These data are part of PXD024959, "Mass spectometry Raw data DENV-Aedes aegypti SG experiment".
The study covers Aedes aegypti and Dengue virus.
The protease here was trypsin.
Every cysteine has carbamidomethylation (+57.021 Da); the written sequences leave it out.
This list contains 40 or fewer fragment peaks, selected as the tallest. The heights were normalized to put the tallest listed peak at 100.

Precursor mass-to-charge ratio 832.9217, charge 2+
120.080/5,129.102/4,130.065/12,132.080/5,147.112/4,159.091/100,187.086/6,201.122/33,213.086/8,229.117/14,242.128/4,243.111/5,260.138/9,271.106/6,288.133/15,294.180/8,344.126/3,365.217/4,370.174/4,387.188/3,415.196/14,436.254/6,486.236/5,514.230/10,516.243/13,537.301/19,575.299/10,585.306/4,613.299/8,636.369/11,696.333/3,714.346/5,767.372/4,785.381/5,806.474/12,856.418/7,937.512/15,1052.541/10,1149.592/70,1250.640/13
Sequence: DIWTPDMGLVTAAFK
Reliability: confident
Alternative assignments: nothing close
Mods: none; Formula: C77H117N17O22S; Monoisotopic mass: 1663.8280 Da; Error: +0.5 ppm; Share of listed intensity explained: 84%; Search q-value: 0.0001; Residues the ladder does not order: D1-I2, G8-L9
Fragment annotation: 159.091 immonium W, 1149.592 y11, 201.122 a2, 537.301 y5, 937.512 y9, 288.133 internal-WT, 229.117 b2, 415.196 b3, 1250.640 y12, 516.243 b4, 806.474 y8, 636.369 y6, 575.299 y11^2, 1052.541 y10, 514.230 internal-PDMGL, 260.138 internal-WT-28, 213.086 internal-PD, 613.299 b5, 294.180 y2, 436.254 y4, 120.080 immonium F, 129.102 y1-18, 365.217 y3, 147.112 y1, 344.126 internal-PDM